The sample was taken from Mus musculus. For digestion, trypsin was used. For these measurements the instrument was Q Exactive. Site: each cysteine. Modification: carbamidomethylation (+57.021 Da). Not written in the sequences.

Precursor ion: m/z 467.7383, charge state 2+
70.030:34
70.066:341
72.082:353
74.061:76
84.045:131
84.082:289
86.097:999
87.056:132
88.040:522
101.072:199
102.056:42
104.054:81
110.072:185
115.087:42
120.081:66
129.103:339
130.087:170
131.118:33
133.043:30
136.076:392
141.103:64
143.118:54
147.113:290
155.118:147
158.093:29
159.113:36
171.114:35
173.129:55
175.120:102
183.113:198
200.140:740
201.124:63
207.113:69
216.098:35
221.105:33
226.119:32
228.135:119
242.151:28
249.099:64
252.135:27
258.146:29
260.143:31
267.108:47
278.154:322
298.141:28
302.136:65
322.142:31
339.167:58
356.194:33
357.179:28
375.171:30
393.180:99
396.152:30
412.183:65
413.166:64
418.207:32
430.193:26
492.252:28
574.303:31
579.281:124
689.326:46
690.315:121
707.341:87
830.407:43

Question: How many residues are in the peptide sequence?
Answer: 8 residues.

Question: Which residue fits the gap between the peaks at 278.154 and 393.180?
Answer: The gap is 115.026, which matches aspartate (D), residue mass 115.027.

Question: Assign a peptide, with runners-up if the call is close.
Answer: NLQSVDMK (99%)

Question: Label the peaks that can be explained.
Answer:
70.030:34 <n/a>
70.066:341 <n/a>
72.082:353 <immonium V>
74.061:76 <n/a>
84.045:131 <immonium Q-NH3>
84.082:289 <immonium K-NH3>
86.097:999 <immonium L/I>
87.056:132 <a1>
88.040:522 <immonium D>
101.072:199 <immonium Q>
102.056:42 <n/a>
104.054:81 <immonium M>
110.072:185 <n/a>
115.087:42 <n/a>
120.081:66 <n/a>
129.103:339 <y1-H2O>
130.087:170 <y1-NH3>
131.118:33 <n/a>
133.043:30 <n/a>
136.076:392 <n/a>
141.103:64 <n/a>
143.118:54 <n/a>
147.113:290 <y1>
155.118:147 <n/a>
158.093:29 <n/a>
159.113:36 <n/a>
171.114:35 <n/a>
173.129:55 <n/a>
175.120:102 <n/a>
183.113:198 <n/a>
200.140:740 <a2>
201.124:63 <n/a>
207.113:69 <n/a>
216.098:35 <internal-QS>
221.105:33 <n/a>
226.119:32 <n/a>
228.135:119 <b2>
242.151:28 <internal-LQ>
249.099:64 <n/a>
252.135:27 <n/a>
258.146:29 <n/a>
260.143:31 <y2-H2O>
267.108:47 <n/a>
278.154:322 <y2>
298.141:28 <n/a>
302.136:65 <internal-SVD>
322.142:31 <n/a>
339.167:58 <b3-NH3>
356.194:33 <b3>
357.179:28 <n/a>
375.171:30 <y3-H2O>
393.180:99 <y3>
396.152:30 <n/a>
412.183:65 <n/a>
413.166:64 <n/a>
418.207:32 <n/a>
430.193:26 <internal-QSVD>
492.252:28 <y4>
574.303:31 <n/a>
579.281:124 <y5>
689.326:46 <y6-H2O>
690.315:121 <y6-NH3>
707.341:87 <y6>
830.407:43 <n/a>

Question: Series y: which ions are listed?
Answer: y1, y2, y3, y4, y5 and y6.

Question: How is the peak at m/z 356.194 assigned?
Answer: The ion b3 gives the peak at m/z 356.194; it corresponds to the first 3 residues (NLQ), charge 1+.

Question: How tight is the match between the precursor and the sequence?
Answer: Expected m/z 467.7368; deviation +3.3 ppm.

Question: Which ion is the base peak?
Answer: m/z 86.097 is due to immonium L/I, that is, the immonium ion of leucine or isoleucine.